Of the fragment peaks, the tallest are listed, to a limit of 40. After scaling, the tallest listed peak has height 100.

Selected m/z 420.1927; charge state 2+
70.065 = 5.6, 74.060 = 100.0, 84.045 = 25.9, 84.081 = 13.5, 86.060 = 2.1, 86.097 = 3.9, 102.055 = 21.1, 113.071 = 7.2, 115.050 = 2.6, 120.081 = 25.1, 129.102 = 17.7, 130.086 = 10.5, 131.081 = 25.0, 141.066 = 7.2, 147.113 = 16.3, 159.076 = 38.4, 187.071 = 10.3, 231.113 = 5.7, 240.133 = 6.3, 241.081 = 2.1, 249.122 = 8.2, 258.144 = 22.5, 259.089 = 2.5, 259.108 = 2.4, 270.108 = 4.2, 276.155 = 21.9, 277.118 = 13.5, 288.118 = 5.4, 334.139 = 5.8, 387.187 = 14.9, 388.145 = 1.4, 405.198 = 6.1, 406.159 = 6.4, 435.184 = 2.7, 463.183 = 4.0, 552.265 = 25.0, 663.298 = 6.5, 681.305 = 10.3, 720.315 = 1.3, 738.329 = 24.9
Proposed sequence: TGEFEEK [confident, 99%]
Modified residues: none | Calculated monoisotopic mass: 838.3709 Da | Precursor mass error: -0.0 ppm | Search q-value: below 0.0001 | Source protein: CANX (MEDL_52461, A0A8S3U3S3)
Ion assignments:
70.065 = 5.6 [?], 74.060 = 100.0 [a1], 84.045 = 25.9 [Imm-E-18], 84.081 = 13.5 [Imm-K-17], 86.060 = 2.1 [?], 86.097 = 3.9 [?], 102.055 = 21.1 [Imm-E], 113.071 = 7.2 [?], 115.050 = 2.6 [?], 120.081 = 25.1 [Imm-F], 129.102 = 17.7 [y1-18], 130.086 = 10.5 [y1-17], 131.081 = 25.0 [a2], 141.066 = 7.2 [b2-18], 147.113 = 16.3 [y1], 159.076 = 38.4 [b2], 187.071 = 10.3 [GE internal], 231.113 = 5.7 [?], 240.133 = 6.3 [?], 241.081 = 2.1 [EE-18 internal], 249.122 = 8.2 [EF-28 internal], 258.144 = 22.5 [y2-18], 259.089 = 2.5 [EE internal], 259.108 = 2.4 [EF-18 internal], 270.108 = 4.2 [b3-18], 276.155 = 21.9 [y2], 277.118 = 13.5 [EF internal], 288.118 = 5.4 [b3], 334.139 = 5.8 [GEF internal], 387.187 = 14.9 [y3-18], 388.145 = 1.4 [?], 405.198 = 6.1 [y3], 406.159 = 6.4 [EFE internal], 435.184 = 2.7 [b4], 463.183 = 4.0 [GEFE internal], 552.265 = 25.0 [y4], 663.298 = 6.5 [y5-18], 681.305 = 10.3 [y5], 720.315 = 1.3 [y6-18], 738.329 = 24.9 [y6]

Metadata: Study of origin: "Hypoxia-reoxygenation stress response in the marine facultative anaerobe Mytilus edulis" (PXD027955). Organism of origin: Mytilus edulis. Conditions of this sample: material: digestive gland mitochondria; extract: phosphoprotein enrichment; treatment: normoxic control. The enzyme used for digestion was trypsin. Source instrument: Q Exactive.